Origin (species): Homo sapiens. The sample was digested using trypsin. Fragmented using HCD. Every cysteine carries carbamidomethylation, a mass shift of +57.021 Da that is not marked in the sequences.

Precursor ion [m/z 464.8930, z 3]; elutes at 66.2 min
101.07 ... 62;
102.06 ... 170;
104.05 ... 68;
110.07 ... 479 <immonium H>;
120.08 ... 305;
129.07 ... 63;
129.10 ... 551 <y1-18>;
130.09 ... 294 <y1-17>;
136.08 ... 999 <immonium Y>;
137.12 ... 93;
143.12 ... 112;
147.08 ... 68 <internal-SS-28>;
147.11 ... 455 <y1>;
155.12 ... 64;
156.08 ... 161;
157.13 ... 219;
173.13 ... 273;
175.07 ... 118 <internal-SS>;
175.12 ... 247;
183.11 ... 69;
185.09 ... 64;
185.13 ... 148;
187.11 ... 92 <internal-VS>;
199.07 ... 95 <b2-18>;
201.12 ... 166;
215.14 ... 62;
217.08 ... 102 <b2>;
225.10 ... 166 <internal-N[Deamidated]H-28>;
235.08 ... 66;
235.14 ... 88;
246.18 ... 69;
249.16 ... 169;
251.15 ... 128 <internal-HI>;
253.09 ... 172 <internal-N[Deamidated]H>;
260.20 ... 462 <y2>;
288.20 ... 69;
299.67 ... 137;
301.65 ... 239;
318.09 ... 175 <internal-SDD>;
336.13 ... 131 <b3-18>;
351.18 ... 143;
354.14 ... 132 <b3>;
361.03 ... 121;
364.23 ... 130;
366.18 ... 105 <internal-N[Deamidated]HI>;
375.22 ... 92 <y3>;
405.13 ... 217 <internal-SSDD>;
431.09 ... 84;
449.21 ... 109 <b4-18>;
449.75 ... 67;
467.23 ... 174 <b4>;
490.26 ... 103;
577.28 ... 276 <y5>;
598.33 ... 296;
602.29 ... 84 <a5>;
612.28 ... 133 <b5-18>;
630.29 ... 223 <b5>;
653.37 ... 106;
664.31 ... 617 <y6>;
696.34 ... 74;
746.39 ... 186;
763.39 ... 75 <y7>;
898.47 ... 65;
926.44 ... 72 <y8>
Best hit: TN[Deamidated]HIYVSSDDIK
How sure: secure, 99%
Mods: deamidation on N2
Precursor error: +0.2 ppm
Order not fixed by the main ion series: T1-N2, S8-D9